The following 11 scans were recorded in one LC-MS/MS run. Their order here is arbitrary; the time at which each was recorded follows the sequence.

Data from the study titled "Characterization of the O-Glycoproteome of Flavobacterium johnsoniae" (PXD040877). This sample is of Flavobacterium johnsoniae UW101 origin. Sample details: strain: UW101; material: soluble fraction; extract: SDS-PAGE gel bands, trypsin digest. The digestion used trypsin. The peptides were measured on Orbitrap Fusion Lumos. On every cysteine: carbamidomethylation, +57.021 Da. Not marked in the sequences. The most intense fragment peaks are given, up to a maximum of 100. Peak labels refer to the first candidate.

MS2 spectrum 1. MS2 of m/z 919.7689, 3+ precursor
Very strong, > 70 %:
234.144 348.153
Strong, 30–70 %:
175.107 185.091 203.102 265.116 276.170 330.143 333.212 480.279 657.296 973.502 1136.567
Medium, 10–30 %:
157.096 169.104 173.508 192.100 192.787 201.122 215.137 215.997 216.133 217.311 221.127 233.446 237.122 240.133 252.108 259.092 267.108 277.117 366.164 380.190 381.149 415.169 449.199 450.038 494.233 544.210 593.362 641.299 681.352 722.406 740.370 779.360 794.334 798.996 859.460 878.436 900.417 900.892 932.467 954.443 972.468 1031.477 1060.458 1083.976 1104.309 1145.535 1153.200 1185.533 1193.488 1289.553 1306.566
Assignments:
y2 +SK 234.144
y3 +V 333.212
y4 +F 480.279
y5 +L 593.362
y6 +E 722.406
y7 +H 859.460
y8 +N 973.502
y9 +Y 1136.567
b2 +TT 203.102
b3 +Y 366.164
b8 972.468
y2-H2O 216.133
b2-H2O 185.091
b3-H2O 348.153
b4-H2O 449.199
b8-H2O 954.443
a2 175.107
int(TY-CO) 237.122
int(NH) 252.108
int(EE) 259.092
int(TY) 265.116
int(HE) 267.108
int(FK) 276.170
int(FE) 277.117
int(HEL) 380.190
int(NHE) 381.149
int(YNH) 415.169
int(NHEL) 494.233
int(YNHE) 544.210
Match: TTYTTFKEMFEELYNHELFVSK
Confidence: 99%
Could also be: none in contention
RT: 43.2 min

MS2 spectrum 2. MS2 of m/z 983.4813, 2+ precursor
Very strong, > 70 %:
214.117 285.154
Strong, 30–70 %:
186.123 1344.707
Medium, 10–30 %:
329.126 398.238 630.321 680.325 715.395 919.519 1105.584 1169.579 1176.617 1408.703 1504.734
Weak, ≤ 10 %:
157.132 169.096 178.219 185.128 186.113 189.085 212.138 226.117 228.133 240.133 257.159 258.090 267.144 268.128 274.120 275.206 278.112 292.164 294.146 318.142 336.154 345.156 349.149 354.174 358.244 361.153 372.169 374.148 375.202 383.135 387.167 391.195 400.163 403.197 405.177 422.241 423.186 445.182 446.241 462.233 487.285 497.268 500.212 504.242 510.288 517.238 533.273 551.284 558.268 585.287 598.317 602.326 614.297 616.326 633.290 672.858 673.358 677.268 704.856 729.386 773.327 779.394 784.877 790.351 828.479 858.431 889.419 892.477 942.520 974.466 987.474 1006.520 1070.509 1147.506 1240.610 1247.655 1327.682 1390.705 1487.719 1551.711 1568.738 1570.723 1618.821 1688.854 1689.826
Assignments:
y2 +KK 275.206
y3 +M[Oxidation] 422.241
y4 +E 551.284
y5 +E 680.325
y6 +V 779.394
y7 +I 892.477
y8 +N 1006.520
y9 +Y 1169.579
y10 +A 1240.610
y12 +PA 1408.703
y12²⁺ 704.856
y13 +C 1568.738
y13²⁺ 784.877
b2 +NV 214.117
b3 +A 285.154
b4 +I 398.238
b5 +C 558.268
y3-CH4SO 358.244
y4-CH4SO 487.285
y4-H2O 533.273
y5-CH4SO 616.326
y6-CH4SO 715.395
y7-CH4SO 828.479
y8-CH4SO 942.520
y9-CH4SO 1105.584
y10-CH4SO 1176.617
y11-CH4SO 1247.655
y12-CH4SO 1344.707
y12-H2O 1390.705
y12-CH4SO²⁺ 672.858
y13-CH4SO 1504.734
y13-NH3 1551.711
y15-CH4SO 1688.854
b3-H2O 267.144
b3-NH3 268.128
a2 186.123
a3 257.159
int(AI-CO) 157.132
int(PA) 169.096
int(AI) 185.128
int(NI) 228.133
int(PAA) 240.133
int(CP) 258.090
int(IC) 274.120
int(YN) 278.112
int(CPA) 329.126
int(AIC) 345.156
int(AYN) 349.149
int(EM[Oxidation]K-H2O) 387.167
int(YNI) 391.195
int(CPAA) 400.163
int(PAAY) 403.197
int(EM[Oxidation]K) 405.177
int(AYNI) 462.233
int(PAAYN) 517.238
int(PAAYNI) 630.321
y12-CH4SO²⁺ 13C 673.358
Match: NVAICPAAYNIVEEM[Oxidation]KK
Confidence: 99%
Could also be: none in contention
RT: 31.6 min

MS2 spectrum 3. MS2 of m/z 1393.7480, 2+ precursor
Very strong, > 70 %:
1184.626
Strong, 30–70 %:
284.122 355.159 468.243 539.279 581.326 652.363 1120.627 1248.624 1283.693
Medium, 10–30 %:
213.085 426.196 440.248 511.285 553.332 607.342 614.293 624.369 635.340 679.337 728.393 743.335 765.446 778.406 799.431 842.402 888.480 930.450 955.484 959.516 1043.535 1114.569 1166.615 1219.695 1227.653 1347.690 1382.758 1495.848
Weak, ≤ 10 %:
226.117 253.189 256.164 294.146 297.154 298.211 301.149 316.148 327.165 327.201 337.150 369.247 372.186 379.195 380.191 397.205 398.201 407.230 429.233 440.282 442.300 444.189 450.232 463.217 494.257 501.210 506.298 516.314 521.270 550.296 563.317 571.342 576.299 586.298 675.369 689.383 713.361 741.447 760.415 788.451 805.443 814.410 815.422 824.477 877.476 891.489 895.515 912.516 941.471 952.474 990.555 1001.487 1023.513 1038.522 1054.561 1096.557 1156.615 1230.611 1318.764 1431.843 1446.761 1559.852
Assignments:
y2 +M[Oxidation]K 294.146
y3 +L 407.230
y4 +V 506.298
y5 +E 635.340
y7 +GI 805.443
y8 +M[Oxidation] 952.474
y9 +A 1023.513
y11 +PQ 1248.624
y12 +V 1347.690
y13 +V 1446.761
y14 +L 1559.852
b4 397.205
b5 +A 468.243
b6 +A 539.279
b7 +I 652.363
b8 +L 765.446
b9 +F 912.516
b11 +SD 1114.569
b12 +I 1227.653
y4-CH4SO 442.300
y5-CH4SO 571.342
y7-CH4SO 741.447
y8-CH4SO 888.480
y9-CH4SO 959.516
y11-CH4SO 1184.626
y11-H2O 1230.611
y12-CH4SO 1283.693
y13-CH4SO 1382.758
y14-CH4SO 1495.848
b4-H2O 379.195
b5-H2O 450.232
b6-H2O 521.270
b11-H2O 1096.557
a5 440.248
a6 511.285
a7 624.369
int(AAI) 256.164
int(APD) 284.122
int(PQA) 297.154
int(AIL) 298.211
int(SDI) 316.148
int(APDA) 355.159
int(AAIL) 369.247
int(SDIL) 429.233
int(PQAM[Oxidation]) 444.189
int(LFSD) 463.217
int(PQAM[Oxidation]G) 501.210
int(PDAAIL) 581.326
int(PQAM[Oxidation]GI) 614.293
Match: IAPDAAILFSDILVVPQAM[Oxidation]GIEVLM[Oxidation]K
Confidence: 99%
Could also be: none in contention
RT: 52.9 min

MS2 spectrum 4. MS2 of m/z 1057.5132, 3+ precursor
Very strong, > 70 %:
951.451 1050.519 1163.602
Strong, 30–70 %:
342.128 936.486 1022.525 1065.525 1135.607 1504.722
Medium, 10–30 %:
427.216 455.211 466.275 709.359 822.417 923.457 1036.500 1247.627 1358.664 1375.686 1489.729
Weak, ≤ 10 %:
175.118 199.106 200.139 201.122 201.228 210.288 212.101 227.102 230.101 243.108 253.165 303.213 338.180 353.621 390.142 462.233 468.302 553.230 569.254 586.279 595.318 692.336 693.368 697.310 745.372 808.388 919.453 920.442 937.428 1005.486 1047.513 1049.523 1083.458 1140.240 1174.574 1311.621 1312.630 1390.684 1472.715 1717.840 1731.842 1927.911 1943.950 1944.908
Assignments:
y2 +RK 303.213
y3 +Y 466.275
y4 +E 595.318
y5 +N 709.359
y7 +NL 936.486
y8 +E 1065.525
y10 +M[Oxidation]V 1311.621
b5 693.368
b6 +E 822.417
b7 +E 951.451
b8 +V 1050.519
b9 +I 1163.602
b12 +PED 1504.722
b14 +IN 1731.842
y5-NH3 692.336
y7-NH3 919.453
y8-H2O 1047.513
y10-CH4SO 1247.627
y11-CH4SO 1375.686
y12-CH4SO 1489.729
y14-CH4SO 1717.840
b2-NH3 253.165
b5-H2O²⁺ 338.180
a7 923.457
a8 1022.525
a9 1135.607
int(PE-CO) 199.106
int(PE) 227.102
int(NQ) 243.108
int(PED) 342.128
int(NQM[Oxidation]) 390.142
int(IPED) 455.211
int(EFFE) 553.230
int(PEDIN) 569.254
int(PEDINQ) 697.310
y10 13C 1312.630
Match: LREFFEEVIPEDINQM[Oxidation]VENLNEYRK
Confidence: 99%
Could also be: none in contention
RT: 39.3 min

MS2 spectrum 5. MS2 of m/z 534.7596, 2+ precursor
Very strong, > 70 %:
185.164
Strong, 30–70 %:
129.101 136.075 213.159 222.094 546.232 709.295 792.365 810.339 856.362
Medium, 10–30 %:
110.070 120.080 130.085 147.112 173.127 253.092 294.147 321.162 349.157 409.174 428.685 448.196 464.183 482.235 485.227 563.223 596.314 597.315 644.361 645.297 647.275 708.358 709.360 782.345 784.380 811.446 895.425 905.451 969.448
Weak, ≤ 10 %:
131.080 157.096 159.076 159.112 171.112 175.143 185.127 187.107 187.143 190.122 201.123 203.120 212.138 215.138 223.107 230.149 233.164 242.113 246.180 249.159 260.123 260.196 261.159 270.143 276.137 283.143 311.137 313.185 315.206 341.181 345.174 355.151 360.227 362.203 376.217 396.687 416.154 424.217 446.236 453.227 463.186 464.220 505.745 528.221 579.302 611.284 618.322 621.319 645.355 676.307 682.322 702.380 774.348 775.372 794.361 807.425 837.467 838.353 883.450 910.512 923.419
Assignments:
y1 +K 147.112
y2 +M[Oxidation] 294.147
y3 +D 409.174
y4 +H 546.232
y5 +Y 709.295
y5²⁺ 355.151
y6 +F 856.362
y6²⁺ 428.685
y7 +L 969.448
y7²⁺ 485.227
b2 +VL 213.159
b3 +F 360.227
b6 +YHD 775.372
y1-H2O 129.101
y1-NH3 130.085
y2-CH4SO 230.149
y2-H2O 276.137
y3-CH4SO 345.174
y4-CH4SO 482.235
y4-H2O 528.221
y5-CH4SO 645.297
y6-CH4SO 792.365
y6-H2O 838.353
y6-CH4SO²⁺ 396.687
y7-CH4SO 905.451
y7-CH4SO²⁺ 453.227
a2 185.164
int(YHD) 416.154
int(FYH) 448.196
int(FYHD) 563.223
Imm-H 110.070
Imm-F 120.080
Imm-Y 136.075
Match: VLFYHDM[Oxidation]K
Confidence: 99%
Could also be: none in contention
RT: 24.2 min

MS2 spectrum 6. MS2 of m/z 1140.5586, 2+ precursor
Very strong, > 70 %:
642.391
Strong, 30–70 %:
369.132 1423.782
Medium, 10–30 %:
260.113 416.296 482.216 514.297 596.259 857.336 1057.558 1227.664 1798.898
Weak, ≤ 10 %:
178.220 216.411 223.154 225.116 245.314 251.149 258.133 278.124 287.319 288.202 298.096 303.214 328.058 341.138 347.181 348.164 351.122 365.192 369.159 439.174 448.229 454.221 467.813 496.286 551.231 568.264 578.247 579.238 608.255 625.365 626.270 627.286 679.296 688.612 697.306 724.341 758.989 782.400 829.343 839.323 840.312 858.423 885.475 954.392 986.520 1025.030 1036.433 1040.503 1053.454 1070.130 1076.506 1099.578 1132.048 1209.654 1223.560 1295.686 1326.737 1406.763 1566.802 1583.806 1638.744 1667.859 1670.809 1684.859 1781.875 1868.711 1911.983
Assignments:
y2 +RK 303.214
y3 +L 416.296
y5 +PE 642.391
y7 +QD 885.475
y8 +T 986.520
y9 +A 1057.558
y11 +GI 1227.664
y12 +V 1326.737
y13 +P 1423.782
y14 +C 1583.806
y15 +T 1684.859
y16 +N 1798.898
y17 +L 1911.983
y18²⁺ +H 1025.030
b3 +ACH 369.132
b4 +L 482.216
b5 +N 596.259
b6 +T 697.306
b7 +C 857.336
b8 +P 954.392
b9 +V 1053.454
b11 +GI 1223.560
b15 1638.744
y5-NH3 625.365
y11-H2O 1209.654
y13-NH3 1406.763
y14-NH3 1566.802
y16-NH3 1781.875
b3-H2O 351.122
b5-H2O 578.247
b5-NH3 579.238
b6-H2O 679.296
b7-H2O 839.323
b7-NH3 840.312
b9-NH3 1036.433
a3 341.138
a4 454.221
a5 568.264
a7 829.343
prec-NH3²⁺ 1132.048
int(HL-CO) 223.154
int(HL) 251.149
int(CH) 298.096
int(HLN) 365.192
int(PELR) 496.286
Match: ACHLNTCPVGIATQDPELRK
Confidence: 99%
Could also be: none in contention
RT: 26.6 min

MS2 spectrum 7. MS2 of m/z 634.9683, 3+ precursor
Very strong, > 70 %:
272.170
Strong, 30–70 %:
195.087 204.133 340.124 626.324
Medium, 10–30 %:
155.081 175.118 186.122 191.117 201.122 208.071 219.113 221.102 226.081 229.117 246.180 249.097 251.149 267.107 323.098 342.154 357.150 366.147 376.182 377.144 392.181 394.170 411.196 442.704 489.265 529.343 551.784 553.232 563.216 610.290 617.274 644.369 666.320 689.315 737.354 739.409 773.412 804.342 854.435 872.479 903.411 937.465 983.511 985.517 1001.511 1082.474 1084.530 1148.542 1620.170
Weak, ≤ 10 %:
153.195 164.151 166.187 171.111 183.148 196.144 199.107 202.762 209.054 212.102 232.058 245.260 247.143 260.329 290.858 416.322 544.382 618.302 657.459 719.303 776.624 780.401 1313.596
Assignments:
y2 +GK 204.133
y4 +GD 376.182
y5 +L 489.265
y6 +H 626.324
y7 +I 739.409
y8 +D 854.435
y10 +FM[Oxidation] 1148.542
y11²⁺ +A 610.290
b3 +QNN 357.150
y2-H2O 186.122
y9-CH4SO 937.465
b2-NH3 226.081
b3-NH3 340.124
b5-H2O 553.232
b6-H2O 666.320
b7-H2O 737.354
int(AFM[Oxidation]) 366.147
Match: QNNVDLAFM[Oxidation]DIHLGDGK
Confidence: 99%
Could also be: none in contention
RT: 35.4 min

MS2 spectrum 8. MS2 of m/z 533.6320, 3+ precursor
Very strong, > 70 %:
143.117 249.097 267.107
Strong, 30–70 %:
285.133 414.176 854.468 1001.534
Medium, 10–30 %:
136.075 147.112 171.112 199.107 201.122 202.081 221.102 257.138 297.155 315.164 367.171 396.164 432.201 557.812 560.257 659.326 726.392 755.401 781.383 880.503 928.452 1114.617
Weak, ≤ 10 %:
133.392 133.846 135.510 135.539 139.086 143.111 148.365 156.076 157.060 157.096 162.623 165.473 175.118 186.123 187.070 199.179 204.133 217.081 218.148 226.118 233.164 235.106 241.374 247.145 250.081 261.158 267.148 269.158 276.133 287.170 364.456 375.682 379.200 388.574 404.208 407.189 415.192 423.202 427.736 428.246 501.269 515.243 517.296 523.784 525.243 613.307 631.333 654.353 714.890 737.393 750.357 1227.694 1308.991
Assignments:
y1 +K 147.112
y4 +QLE 517.296
y5 +H 654.353
y6 +T 755.401
y7 +V 854.468
y7²⁺ 427.736
y8 +F 1001.534
y8²⁺ 501.269
y9 +L 1114.617
y9²⁺ 557.812
y10 +L 1227.694
y12²⁺ +NS 714.890
b2 +AV 171.112
y6-H2O 737.393
a2 143.117
int(NSL-H2O) 297.155
int(NSL) 315.164
int(THQ) 367.171
int(NSLL) 428.246
Match: AVNSLLFVTHQLEK
Confidence: 99%
Could also be: none in contention
RT: 34.2 min

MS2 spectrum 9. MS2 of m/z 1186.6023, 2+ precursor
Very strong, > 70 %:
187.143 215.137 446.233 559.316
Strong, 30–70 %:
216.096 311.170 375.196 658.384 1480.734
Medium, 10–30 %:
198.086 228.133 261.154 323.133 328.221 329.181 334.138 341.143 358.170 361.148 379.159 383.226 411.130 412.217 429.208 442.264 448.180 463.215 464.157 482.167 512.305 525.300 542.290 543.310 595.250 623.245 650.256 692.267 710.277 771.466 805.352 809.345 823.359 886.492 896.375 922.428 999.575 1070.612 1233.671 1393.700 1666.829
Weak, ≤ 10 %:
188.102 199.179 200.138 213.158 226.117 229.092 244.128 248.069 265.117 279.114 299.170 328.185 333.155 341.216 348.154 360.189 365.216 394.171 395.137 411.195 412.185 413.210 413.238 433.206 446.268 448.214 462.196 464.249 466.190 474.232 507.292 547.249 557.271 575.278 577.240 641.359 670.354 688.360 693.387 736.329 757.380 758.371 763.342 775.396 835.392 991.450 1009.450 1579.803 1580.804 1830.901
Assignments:
y2 +NK 261.154
y3 +N 375.196
y4 +A 446.233
y5 +L 559.316
y6 +V 658.384
y7 +I 771.466
y8 +D 886.492
y9 +L 999.575
y10 +A 1070.612
y11 +Y 1233.671
y12 +C 1393.700
y13 +S 1480.734
y14 +V 1579.803
y15 +S 1666.829
b2 +TI 215.137
b3 +I 328.221
b4 +N 442.264
b5 +T 543.310
y2-NH3 244.128
y3-NH3 358.170
y4-NH3 429.208
y5-NH3 542.290
y6-NH3 641.359
b5-H2O 525.300
b6-H2O 688.360
b7-H2O 775.396
a2 187.143
int(NT-CO) 188.102
int(NT-H2O) 198.086
int(IN-CO) 200.138
int(IV) 213.158
int(NT) 216.096
int(IN) 228.133
int(NN) 229.092
int(SC) 248.069
int(TY) 265.117
int(LAN) 299.170
int(INT-H2O) 311.170
int(DIV) 328.185
int(INT) 329.181
int(IIN) 341.216
int(NTY-H2O) 361.148
int(NTY) 379.159
int(CYA) 395.137
int(SCY) 411.130
int(LANN) 413.210
int(ALDI) 413.238
int(YALD) 463.215
int(NTYS) 466.190
int(SCYA) 482.167
y14 13C 1580.804
Match: TIINTYSVSCYALDIVLANNK
Confidence: 99%
Could also be: none in contention
RT: 46.7 min

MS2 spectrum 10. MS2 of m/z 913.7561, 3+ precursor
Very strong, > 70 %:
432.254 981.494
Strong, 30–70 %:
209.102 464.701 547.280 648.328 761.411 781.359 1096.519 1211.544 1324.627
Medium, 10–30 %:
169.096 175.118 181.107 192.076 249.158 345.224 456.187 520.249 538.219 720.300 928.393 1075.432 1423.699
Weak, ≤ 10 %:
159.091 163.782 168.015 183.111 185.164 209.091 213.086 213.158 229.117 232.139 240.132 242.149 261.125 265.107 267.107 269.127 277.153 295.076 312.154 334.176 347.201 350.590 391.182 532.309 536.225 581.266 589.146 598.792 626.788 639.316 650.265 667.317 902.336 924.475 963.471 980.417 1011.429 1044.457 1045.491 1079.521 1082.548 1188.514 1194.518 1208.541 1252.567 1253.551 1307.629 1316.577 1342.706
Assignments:
y1 +R 175.118
y2 +G 232.139
y3 +L 345.224
y4 +S 432.254
y5 +D 547.280
y6 +T 648.328
y7 +L 761.411
y8 +Y 924.475
y9 +G 981.494
y10 +D 1096.519
y11 +D 1211.544
y12 +L 1324.627
y13 +V 1423.699
b2 +AH 209.102
b5 +PDV 520.249
b6 +F 667.317
b7 +N 781.359
b7²⁺ 391.182
b8 +M[Oxidation] 928.393
b8²⁺ 464.701
b9 +M[Oxidation] 1075.432
b9²⁺ 538.219
b10 +L 1188.514
b11 +Q 1316.577
y11-NH3 1194.518
b8-NH3²⁺ 456.187
b9-CH4SO 1011.429
b11-CH4SO 1252.567
a2 181.107
int(VL-CO) 185.164
int(PD) 213.086
int(VL) 213.158
int(LD) 229.117
int(LQ) 242.149
int(YL-CO) 249.158
int(M[Oxidation]L) 261.125
int(YL) 277.153
int(M[Oxidation]M[Oxidation]) 295.076
int(PDV) 312.154
int(GYL) 334.176
int(PDVFNM[Oxidation]) 720.300
Match: AHPDVFNM[Oxidation]M[Oxidation]LQVLDDGYLTDSLGR
Confidence: 99%
Could also be: none in contention
RT: 40.5 min

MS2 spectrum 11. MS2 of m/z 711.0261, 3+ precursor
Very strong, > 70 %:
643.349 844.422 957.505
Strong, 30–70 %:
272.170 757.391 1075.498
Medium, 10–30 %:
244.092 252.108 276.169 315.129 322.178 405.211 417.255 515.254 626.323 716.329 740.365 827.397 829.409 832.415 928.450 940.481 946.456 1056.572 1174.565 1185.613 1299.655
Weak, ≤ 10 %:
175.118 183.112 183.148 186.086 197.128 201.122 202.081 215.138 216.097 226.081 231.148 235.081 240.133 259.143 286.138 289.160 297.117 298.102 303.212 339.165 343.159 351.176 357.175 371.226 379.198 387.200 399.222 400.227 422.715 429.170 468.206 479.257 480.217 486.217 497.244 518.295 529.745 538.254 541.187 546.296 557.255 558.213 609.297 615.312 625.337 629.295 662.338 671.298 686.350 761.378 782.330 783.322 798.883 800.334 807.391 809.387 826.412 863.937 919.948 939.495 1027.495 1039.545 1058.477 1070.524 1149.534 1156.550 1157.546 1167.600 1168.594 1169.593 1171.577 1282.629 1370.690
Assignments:
y2 +RK 303.212
y3 +N 417.255
y4 +E 546.296
y5 +P 643.349
y5²⁺ 322.178
y6 +N 757.391
y6²⁺ 379.198
y7 +S 844.422
y7²⁺ 422.715
y8 +L 957.505
y8²⁺ 479.257
y9 +V 1056.572
y10 +E 1185.613
y11 +N 1299.655
y12 +A 1370.690
y14²⁺ +NE 807.391
y15²⁺ +I 863.937
y16²⁺ +E 928.450
b2 +FK 276.169
b3 +E 405.211
b4 +I 518.295
b6 +NE 761.378
b7 +A 832.415
b8 +N 946.456
b9 +E 1075.498
b9²⁺ 538.254
b10 +V 1174.565
y3-NH3 400.227
y5-H2O 625.337
y5-NH3 626.323
y6-NH3 740.365
y7-H2O 826.412
y7-NH3 827.397
y8-H2O 939.495
y8-NH3 940.481
y9-NH3 1039.545
y10-H2O 1167.600
y10-NH3 1168.594
y11-NH3 1282.629
y14-NH3²⁺ 798.883
y16-NH3²⁺ 919.948
b2-NH3 259.143
b3-H2O 387.200
b5-NH3 615.312
b9-NH3 1058.477
b9-NH3²⁺ 529.745
b10-H2O 1156.550
b10-NH3 1157.546
int(LS-H2O) 183.112
int(AN) 186.086
int(LS) 201.122
int(SN) 202.081
int(NE-CO) 216.097
int(NE-H2O) 226.081
int(NE) 244.092
int(NEA-H2O) 297.117
int(NEA) 315.129
int(EIN-H2O) 339.165
int(NEV) 343.159
int(EIN) 357.175
int(KEI) 371.226
int(NEAN) 429.170
int(EINE) 486.217
int(PENR) 497.244
y10-NH3 13C 1169.593
Match: FKEINEANEVLSNPENRK
Confidence: 99%
Could also be: none in contention
RT: 26.4 min